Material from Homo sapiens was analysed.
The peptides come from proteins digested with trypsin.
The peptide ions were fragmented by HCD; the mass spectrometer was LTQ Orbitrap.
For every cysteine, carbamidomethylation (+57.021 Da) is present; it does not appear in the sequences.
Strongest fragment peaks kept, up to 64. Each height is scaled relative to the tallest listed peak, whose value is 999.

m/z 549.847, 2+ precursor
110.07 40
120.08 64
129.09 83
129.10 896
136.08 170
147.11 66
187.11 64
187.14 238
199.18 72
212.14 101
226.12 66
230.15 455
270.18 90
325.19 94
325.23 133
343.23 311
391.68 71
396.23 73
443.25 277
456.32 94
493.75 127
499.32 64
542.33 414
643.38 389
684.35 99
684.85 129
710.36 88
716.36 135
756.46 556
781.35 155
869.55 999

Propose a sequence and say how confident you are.
TKLITPQVAK
Confidence in the match: confident, 99%
Other candidates: none

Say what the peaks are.
| m/z | ion |
|---|---|
| 147.11 | y1 |
| 542.33 | y5 |
| 643.38 | y6 |
| 756.46 | y7 |
| 869.55 | y8 |
| 230.15 | b2 |
| 343.23 | b3 |
| 456.32 | b4 |
| 129.10 | y1-H2O |
| 212.14 | b2-H2O |
| 325.23 | b3-H2O |
| 270.18 | b5-H2O++ |
| 226.12 | int(PQ) |
| 325.19 | int(PQV) |
| 396.23 | int(PQVA) |